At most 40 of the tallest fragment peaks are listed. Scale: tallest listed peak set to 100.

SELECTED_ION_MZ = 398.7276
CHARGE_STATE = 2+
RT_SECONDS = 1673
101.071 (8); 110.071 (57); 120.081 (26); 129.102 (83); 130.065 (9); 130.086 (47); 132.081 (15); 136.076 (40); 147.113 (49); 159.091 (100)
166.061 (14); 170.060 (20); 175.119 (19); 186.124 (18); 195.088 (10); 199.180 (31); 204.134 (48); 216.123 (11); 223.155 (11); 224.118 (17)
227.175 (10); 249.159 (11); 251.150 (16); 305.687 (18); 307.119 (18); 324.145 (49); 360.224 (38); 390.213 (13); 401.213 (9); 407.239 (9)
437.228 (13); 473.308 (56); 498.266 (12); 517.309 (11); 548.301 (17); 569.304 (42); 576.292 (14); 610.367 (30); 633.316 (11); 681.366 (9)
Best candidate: WHLGVGK
Probability: 0.98
Mods: none
Molecular formula: C38H57N11O8
Precursor mass error: +1.9 ppm
Backbone bonds with an ion: 5 of 6
Precursor neutral mass: 795.441 Da
Stretches of unproven order: G4-V5
Matched peaks: 147.113 y1; 204.134 y2; 360.224 y4; 473.308 y5; 610.367 y6; 305.687 y6 2+; 324.145 b2; 437.228 b3; 129.102 y1-H2O; 130.086 y1-NH3; 186.124 y2-H2O; 390.213 precursor-NH3 2+; 223.155 int(HL-CO); 251.150 int(HL); 407.239 int(HLGV); 110.071 imm(H); 159.091 imm(W)

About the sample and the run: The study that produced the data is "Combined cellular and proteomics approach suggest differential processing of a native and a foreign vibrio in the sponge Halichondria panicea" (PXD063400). Experimental condition: organism: Halichondria panicea; material: dissociated sponge cells. Digestion of the proteins employed trypsin. Tandem mass spectra were obtained on Q Exactive Plus by means of HCD fragmentation.